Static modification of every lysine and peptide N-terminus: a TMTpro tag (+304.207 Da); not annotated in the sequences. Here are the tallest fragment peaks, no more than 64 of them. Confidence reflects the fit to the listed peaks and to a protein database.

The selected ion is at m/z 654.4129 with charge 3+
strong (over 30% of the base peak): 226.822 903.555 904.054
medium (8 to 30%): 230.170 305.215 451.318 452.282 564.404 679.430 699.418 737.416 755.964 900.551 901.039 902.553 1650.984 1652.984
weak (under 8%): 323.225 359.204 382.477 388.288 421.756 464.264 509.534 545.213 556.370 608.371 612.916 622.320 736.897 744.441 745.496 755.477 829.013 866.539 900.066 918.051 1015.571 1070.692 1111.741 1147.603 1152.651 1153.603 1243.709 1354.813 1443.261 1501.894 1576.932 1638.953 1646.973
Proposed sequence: FGVEIKDLK 0.99
Modified residues: only the fixed ones; Theoretical neutral mass: 1960.2179 Da; Matched intensity: 22%; From protein: Aspartate--tRNA(Asp/Asn) ligase (aspS, Q6MI59); Residues: 333-341; Order taken from the database: G2-V3
Matched peaks: [(305.215, "intact tag"), (451.318, "y1"), (452.282, "b1"), (556.370, "y4++"), (564.404, "y2"), (608.371, "b3"), (612.916, "y5++"), (679.430, "y3"), (699.418, "b7++"), (737.416, "b4"), (755.477, "y8++"), (755.964, "b8++"), (1111.741, "y4")]

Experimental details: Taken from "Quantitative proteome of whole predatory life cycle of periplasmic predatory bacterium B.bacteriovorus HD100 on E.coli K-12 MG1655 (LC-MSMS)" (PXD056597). Organism of origin: Bdellovibrio bacteriovorus HD100. Recorded for this sample: strain: HD100 and K-12 MG1655; material: cell pellet; genotype: wild type; medium: Ca/HEPES buffer. enzyme=trypsin. Spectrometer: Orbitrap Fusion Lumos.